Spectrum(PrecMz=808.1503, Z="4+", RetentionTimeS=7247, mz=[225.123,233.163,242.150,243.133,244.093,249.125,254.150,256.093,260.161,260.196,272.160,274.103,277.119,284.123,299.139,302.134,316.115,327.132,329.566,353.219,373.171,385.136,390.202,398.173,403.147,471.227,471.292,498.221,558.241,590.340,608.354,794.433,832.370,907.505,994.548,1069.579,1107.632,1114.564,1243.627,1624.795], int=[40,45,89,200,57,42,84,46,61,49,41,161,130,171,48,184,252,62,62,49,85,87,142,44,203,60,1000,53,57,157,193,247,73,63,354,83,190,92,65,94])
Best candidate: VSDAELEFLTGSDKIDDESALSLWHPNLK - fairly high, 90%
PTMs: none
Chemical formula: C143H221N35O50
Matched intensity: 77%
Backbone bonds with an ion: 11 of 28
Observed mass: 3228.572 Da
Matched peaks: y2 at 260.196, y4 at 471.292, y5 at 608.354, y6 at 794.433, y7 at 907.505, y8 at 994.548, y9 at 1107.632, y14 at 1624.795, y22++ at 1243.627, b3 at 302.134, b4 at 373.171, b3-H2O at 284.123, internal-EL-H2O at 225.123, internal-EL at 243.133, internal-EF-CO at 249.125, internal-LTG-H2O at 254.150, internal-SDA-H2O at 256.093, internal-LTG at 272.160, internal-SDA at 274.103, internal-EF at 277.119, internal-DAE at 316.115, internal-LEF at 390.202, internal-SDAE at 403.147

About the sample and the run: organism=Glycine max. Recorded for this sample: material: leaf; setting: growth chamber, vermiculite; time: 28 days after planting. Digestion enzyme: trypsin. Mass spectrometer used: Q Exactive HF.